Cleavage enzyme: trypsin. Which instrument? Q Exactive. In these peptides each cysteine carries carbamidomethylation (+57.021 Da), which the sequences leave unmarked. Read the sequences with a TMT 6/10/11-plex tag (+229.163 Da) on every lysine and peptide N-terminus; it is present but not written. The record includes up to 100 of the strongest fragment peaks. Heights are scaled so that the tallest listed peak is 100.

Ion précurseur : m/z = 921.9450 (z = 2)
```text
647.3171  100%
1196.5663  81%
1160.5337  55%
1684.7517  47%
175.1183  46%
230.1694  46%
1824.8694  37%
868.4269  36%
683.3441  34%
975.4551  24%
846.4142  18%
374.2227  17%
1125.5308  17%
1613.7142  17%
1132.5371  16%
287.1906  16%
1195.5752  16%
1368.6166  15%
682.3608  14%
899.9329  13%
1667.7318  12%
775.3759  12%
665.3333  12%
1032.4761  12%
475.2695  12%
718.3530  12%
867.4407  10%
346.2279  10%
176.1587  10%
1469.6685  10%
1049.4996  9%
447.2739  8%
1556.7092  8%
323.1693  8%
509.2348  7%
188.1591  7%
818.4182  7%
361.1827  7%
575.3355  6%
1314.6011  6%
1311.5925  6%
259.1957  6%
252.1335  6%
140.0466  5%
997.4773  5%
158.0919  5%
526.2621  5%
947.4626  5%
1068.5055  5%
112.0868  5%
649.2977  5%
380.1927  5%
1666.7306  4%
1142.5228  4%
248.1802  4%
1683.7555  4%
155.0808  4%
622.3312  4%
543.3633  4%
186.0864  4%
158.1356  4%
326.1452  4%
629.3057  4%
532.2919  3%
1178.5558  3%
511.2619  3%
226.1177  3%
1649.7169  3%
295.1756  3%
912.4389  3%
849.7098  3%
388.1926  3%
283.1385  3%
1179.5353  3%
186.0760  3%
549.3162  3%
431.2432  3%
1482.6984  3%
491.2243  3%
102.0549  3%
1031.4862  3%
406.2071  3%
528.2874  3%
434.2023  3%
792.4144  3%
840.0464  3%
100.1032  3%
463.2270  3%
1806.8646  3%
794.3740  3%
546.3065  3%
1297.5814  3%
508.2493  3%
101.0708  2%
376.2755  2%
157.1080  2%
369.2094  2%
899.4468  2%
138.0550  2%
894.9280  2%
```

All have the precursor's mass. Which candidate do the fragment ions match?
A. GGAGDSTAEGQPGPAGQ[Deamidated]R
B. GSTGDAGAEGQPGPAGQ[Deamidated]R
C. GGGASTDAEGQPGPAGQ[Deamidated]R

B
Count the b and y ions that match: 15 for A, 24 for B and 15 for C.

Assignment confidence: 0.98
Ions assigned:
| m/z | ion |
|---|---|
| 175.12 | y1 |
| 361.18 | y3 |
| 683.34 | y7 |
| 868.43 | y9 |
| 997.48 | y10 |
| 1068.51 | y11 |
| 1125.53 | y12 |
| 1196.57 | y13 |
| 1311.59 | y14 |
| 1368.62 | y15 |
| 1469.67 | y16 |
| 287.19 | b1 |
| 374.22 | b2 |
| 475.27 | b3 |
| 532.29 | b4 |
| 647.32 | b5 |
| 718.35 | b6 |
| 775.38 | b7 |
| 846.41 | b8 |
| 975.46 | b9 |
| 1032.48 | b10 |
| 1160.53 | b11 |
| 1314.60 | b13 |
| 1482.70 | b15 |
| 157.11 | y1-18 |
| 158.09 | y1-17 |
| 794.37 | y8-17 |
| 1178.56 | y13-18 |
| 1179.54 | y13-17 |
| 629.31 | b5-18 |
| 1142.52 | b11-18 |
| 1297.58 | b13-17 |
| 259.20 | a1 |
| 346.23 | a2 |
| 447.27 | a3 |
| 818.42 | a8 |
| 947.46 | a9 |
| 1132.54 | a11 |
| 155.08 | internal PG |
| 186.09 | internal GQ |
| 226.12 | internal QP |
| 252.13 | internal PGP |
| 283.14 | internal GQP |
| 323.17 | internal PGPA |
| 380.19 | internal QPGP |
| 509.23 | internal PGPAGQ[Deamidated] |
| 101.07 | Q immonium |
| 102.05 | E immonium |
| 112.09 | R-17 immonium |
| 230.17 | cleaved tag |